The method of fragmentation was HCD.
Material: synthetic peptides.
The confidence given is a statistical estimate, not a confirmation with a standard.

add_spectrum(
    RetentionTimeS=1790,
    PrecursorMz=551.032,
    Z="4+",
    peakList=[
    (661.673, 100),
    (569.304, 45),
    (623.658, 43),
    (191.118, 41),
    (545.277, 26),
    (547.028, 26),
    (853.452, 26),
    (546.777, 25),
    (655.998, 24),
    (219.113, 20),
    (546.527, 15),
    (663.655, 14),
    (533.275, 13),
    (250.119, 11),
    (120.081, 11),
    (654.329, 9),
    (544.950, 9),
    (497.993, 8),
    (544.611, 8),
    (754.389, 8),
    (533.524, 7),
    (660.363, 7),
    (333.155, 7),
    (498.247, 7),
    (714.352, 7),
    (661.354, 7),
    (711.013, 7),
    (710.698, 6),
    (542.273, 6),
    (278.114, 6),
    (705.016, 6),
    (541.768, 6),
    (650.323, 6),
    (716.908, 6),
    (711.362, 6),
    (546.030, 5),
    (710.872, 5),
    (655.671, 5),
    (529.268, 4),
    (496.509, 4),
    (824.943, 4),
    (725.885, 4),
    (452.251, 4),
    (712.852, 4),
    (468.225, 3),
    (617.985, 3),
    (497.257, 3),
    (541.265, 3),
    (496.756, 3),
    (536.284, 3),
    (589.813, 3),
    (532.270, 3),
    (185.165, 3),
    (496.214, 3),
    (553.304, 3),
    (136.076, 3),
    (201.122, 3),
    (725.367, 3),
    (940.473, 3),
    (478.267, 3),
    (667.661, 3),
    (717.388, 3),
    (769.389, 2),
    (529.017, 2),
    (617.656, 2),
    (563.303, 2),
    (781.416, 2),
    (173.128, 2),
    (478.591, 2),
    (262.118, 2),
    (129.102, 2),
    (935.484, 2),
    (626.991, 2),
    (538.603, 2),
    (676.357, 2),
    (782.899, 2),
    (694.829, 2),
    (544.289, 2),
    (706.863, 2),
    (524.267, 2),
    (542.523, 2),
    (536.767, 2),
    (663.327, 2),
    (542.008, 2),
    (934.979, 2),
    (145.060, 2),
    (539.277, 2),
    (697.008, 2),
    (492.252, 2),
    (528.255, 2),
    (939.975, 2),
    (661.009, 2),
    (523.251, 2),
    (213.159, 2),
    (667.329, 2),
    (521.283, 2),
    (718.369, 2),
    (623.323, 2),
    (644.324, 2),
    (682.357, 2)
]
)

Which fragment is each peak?
120.081 immonium F; 129.102 y1-H2O; 136.076 immonium Y; 145.060 internal-GS; 191.118 a2; 219.113 b2; 250.119 internal-NY-CO; 262.118 internal-FN; 278.114 internal-NY; 333.155 b3; 468.225 a4; 478.267 y12³⁺; 496.214 b4; 496.509 y17⁴⁺; 496.756 y17⁴⁺ M+1; 521.283 y13³⁺; 533.275 y18⁴⁺; 533.524 y18⁴⁺ M+1; 544.289 b14³⁺; 546.527 prec-H2O⁴⁺; 546.777 prec-NH3⁴⁺; 547.028 prec-NH3⁴⁺ M+1; 553.304 y9²⁺; 569.304 y15³⁺; 623.658 b16³⁺; 660.363 y11²⁺; 661.673 y17³⁺; 667.329 y6-NH3; 710.698 y18³⁺; 716.908 y12²⁺; 781.416 y13²⁺; 824.943 y14²⁺; 853.452 y15²⁺; 934.979 b16²⁺; 935.484 b16²⁺ M+1

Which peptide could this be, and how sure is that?
AFNYGSELTLHQRIHTGEK
How sure: 99%